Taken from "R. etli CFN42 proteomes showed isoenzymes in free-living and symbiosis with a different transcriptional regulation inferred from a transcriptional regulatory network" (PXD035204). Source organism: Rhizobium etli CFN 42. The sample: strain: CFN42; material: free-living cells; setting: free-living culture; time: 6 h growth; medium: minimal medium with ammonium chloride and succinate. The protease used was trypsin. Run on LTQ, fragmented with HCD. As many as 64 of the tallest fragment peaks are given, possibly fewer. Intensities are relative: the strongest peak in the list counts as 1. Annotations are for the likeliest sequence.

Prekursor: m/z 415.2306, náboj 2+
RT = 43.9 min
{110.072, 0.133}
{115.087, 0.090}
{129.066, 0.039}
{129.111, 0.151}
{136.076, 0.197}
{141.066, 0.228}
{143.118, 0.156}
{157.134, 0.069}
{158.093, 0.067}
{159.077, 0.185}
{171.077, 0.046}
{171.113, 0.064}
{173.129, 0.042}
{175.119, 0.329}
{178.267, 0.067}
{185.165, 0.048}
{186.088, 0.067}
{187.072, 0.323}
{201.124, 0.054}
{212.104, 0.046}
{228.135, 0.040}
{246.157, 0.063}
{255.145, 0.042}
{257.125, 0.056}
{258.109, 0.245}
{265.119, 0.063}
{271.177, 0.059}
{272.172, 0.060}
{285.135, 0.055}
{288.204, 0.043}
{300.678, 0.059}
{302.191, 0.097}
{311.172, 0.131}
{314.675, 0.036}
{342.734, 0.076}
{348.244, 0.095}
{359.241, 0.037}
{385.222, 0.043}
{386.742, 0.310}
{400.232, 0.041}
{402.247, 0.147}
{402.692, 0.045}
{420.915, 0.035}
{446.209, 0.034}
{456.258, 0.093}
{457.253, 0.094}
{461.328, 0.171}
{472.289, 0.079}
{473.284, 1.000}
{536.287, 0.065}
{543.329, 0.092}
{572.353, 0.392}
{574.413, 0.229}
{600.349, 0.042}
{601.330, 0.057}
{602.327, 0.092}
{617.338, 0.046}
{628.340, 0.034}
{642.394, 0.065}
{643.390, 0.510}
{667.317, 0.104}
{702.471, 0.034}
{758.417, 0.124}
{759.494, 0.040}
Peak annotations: 175.119 is y1 | 288.204 is y2 | 402.247 is y3 | 473.284 is y4 | 572.353 is y5 | 643.390 is y6 | 758.417 is y7 | 187.072 is b2 | 258.109 is b3 | 158.093 is y1-NH3 | 271.177 is y2-NH3 | 385.222 is y3-NH3 | 456.258 is y4-NH3 | 159.077 is a2 | 143.118 is internal-AV-CO | 171.113 is internal-AV | 186.088 is internal-AN | 228.135 is internal-NL
Potential peptides:
* ADAVANLR | very high
Mods: none
Formula: C34H60N12O12
Matched intensity: 51%
Bonds covered: 7 of 7
Protein: Probable succinoglycan biosynthesis transport protein (RHE_CH00229, Q2KDN3)
Position in protein: 324-331
Protein's organism: Rhizobium etli
Residues whose order the peaks leave open: none